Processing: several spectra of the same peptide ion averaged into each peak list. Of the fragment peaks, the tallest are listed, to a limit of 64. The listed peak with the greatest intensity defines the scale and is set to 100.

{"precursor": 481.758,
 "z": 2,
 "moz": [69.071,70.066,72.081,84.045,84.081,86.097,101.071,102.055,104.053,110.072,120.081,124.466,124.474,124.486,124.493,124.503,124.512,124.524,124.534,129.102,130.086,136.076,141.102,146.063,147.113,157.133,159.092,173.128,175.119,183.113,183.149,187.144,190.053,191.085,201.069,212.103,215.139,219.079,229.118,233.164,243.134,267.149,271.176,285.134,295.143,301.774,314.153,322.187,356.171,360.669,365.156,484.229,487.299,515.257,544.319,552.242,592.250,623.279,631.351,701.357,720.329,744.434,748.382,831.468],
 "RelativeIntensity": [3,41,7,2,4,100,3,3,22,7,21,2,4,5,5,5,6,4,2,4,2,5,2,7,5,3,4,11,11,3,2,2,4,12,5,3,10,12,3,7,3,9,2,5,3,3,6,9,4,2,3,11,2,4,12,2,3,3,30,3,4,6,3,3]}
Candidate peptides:
  MSISGAQIR - very strong
PTMs: none | Backbone bonds with an ion: 6 of 8 | Protein match: Trifunctional NAD biosynthesis/regulator protein NadR (nadR, P27278) | Residues whose order the peaks leave open: A6-I8
Matched peaks: 84.045 = imm(Q-NH3) | 86.097 = imm(L/I) | 101.071 = imm(Q) | 104.053 = imm(M) | 175.119 = y1+ | 191.085 = a2+ | 201.069 = b2-H2O+ | 219.079 = b2+ | 271.176 = y2-NH3+ | 314.153 = b3-H2O+ | 487.299 = y4+ | 544.319 = y5+ | 631.351 = y6+ | 744.434 = y7+ | 831.468 = y8+

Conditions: The origin of the sample is Escherichia coli. Peptide fragmentation: HCD.